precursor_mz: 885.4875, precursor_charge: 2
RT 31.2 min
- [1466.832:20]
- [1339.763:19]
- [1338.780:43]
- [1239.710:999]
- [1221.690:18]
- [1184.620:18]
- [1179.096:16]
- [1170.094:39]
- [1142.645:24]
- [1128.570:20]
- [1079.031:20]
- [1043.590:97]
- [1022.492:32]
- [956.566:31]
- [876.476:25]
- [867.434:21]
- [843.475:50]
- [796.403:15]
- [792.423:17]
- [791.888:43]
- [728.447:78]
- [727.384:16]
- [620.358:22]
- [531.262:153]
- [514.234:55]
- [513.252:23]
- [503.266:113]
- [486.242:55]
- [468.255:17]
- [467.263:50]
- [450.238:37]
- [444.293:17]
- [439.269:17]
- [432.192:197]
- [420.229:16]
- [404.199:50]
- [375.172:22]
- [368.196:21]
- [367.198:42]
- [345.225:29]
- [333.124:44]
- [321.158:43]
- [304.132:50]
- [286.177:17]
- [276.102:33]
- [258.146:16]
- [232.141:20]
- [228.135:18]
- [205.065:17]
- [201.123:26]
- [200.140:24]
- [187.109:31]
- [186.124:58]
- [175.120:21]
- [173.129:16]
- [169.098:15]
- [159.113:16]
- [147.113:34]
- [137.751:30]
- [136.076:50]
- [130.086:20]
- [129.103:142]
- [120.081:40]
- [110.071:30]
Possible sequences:
1. VGM(ox)QVPVSIDGNIVLGR	secure
Modified residues: oxidation on M3; Calculated monoisotopic mass: 1768.9506 Da; Mass error: +5.6 ppm; Matched intensity: 76%; Source protein: Probable translation initiation factor IF-2 (infB, Q6M0I6); Protein positions: 528-544; Stretches of unproven order: V1-M3, P6-V7, S8-I9, G11-I13
Ion assignments: a2 = 129.103; VS-CO internal = 159.113; VS-H2O internal = 169.098; SI-CO internal = 173.129; y1 = 175.120; VS internal = 187.109; QV-CO internal = 200.140; SI internal = 201.123; GM(ox) internal = 205.065; QV internal = 228.135; y2 = 232.141; M(ox)Q internal = 276.102; b3 = 304.132; GM(ox)Q internal = 333.124; y3 = 345.225; b4-CH4SO = 368.196; M(ox)QV internal = 375.172; a4 = 404.199; b4 = 432.192; y4 = 444.293; b5-CH4SO = 467.263; a5 = 503.266; b5-H2O = 513.252; b5-NH3 = 514.234; b5 = 531.262; y12 2+ = 620.358; b7 = 727.384; y7 = 728.447; b8-H2O = 796.403; y8 = 843.475; prec-H2O 2+ = 876.476; y10 = 1043.590; y12-H2O = 1221.690; y12 = 1239.710; y13 = 1338.780; y14 = 1466.832

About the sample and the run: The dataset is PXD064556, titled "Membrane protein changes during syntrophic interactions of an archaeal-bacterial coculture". The study covers Nitratidesulfovibrio vulgaris str. Hildenborough and Methanococcus maripaludis S2. The sample: treatment: monoculture; material: whole cells; medium: CCMA medium, anaerobic, 37 °C; time: stationary phase. The enzyme used for digestion was trypsin. The instrument was Orbitrap Exploris 480, and the fragmentation method was HCD.